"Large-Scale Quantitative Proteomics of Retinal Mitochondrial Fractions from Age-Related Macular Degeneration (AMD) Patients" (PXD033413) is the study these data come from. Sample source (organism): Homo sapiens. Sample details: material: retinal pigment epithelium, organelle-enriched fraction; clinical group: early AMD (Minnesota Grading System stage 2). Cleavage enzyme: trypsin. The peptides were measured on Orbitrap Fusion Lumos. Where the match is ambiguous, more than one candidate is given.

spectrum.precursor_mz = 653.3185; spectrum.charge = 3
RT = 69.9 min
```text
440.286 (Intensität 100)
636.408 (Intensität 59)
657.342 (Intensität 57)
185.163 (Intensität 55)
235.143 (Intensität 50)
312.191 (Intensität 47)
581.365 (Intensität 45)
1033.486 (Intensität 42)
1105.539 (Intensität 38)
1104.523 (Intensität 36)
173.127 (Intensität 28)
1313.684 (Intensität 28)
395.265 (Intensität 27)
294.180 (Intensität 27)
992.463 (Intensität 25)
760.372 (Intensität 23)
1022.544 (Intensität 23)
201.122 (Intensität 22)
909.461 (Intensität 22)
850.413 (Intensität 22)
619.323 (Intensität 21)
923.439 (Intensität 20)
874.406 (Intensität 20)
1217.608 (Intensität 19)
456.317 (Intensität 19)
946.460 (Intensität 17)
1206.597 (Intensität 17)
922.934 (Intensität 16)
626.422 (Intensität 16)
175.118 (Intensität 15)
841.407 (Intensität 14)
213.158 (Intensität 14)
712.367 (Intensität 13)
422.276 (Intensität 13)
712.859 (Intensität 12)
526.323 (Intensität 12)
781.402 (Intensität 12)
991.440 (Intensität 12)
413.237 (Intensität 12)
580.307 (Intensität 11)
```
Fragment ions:
- y5, 619.32
- y9, 992.46
- y10, 1105.54
- y11, 1206.60
- y17^2+, 922.93
- b2, 201.12
- a2, 173.13
- y17^2+ isotope, 923.44
Call: LSEGDIHTLGC[Carbamidomethyl]GVAQC[Carbamidomethyl]LK - fairly confident, 90%
Molecular formula: C81H136N24O28S2; Calculated monoisotopic mass: 1956.9397 Da; Precursor mass error: -3.1 ppm; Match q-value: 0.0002; Protein match: Integrin alpha-V (ITGAV, P06756); Observed mass: 1956.934 Da; Specificity: one end was not made by the enzyme; Order not shown by the fragments: E3-H7, G10-V13, A14-K18